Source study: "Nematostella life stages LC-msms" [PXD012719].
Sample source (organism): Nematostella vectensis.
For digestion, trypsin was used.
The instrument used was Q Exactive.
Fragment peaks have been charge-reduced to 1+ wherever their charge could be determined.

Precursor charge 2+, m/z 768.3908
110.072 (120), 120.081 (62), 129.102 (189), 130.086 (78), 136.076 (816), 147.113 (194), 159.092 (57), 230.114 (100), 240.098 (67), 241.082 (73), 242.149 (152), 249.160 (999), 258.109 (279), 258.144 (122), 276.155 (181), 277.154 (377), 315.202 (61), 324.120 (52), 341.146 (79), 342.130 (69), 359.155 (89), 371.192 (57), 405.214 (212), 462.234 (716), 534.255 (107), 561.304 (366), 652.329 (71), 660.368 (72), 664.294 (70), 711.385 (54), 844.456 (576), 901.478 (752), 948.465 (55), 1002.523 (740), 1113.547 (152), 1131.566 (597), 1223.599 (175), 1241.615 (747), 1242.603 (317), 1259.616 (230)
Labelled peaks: 147.113 y1 +K; 276.155 y2 +E; 462.234 y3 +W; 561.304 y4 +V; 660.368 y5 +V; 844.456 y7 +PS; 901.478 y8 +G; 1002.523 y9 +T; 1131.566 y10 +E; 1259.616 y11 +Q; 277.154 b2 +YL; 405.214 b3 +Q; 534.255 b4 +E; 129.102 y1-18; 130.086 y1-17; 258.144 y2-18; 1113.547 y10-18; 1241.615 y11-18; 1242.603 b11-18; 249.160 a2; 230.114 int. QE-28; 240.098 int. QE-18; 242.149 int. LQ; 258.109 int. QE; 341.146 int. QET-18; 359.155 int. QET; 371.192 int. LQE; 136.076 imm Y; 159.092 imm W
What it could be:
1) YLQETGPSVVWEK [99%]
Modified residues: none | Theoretical neutral mass: 1534.7668 Da | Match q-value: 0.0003 | Protein's organism: Nematostella vectensis | Neutral mass: 1534.767 Da | Order taken from the database: Y1-L2, P7-S8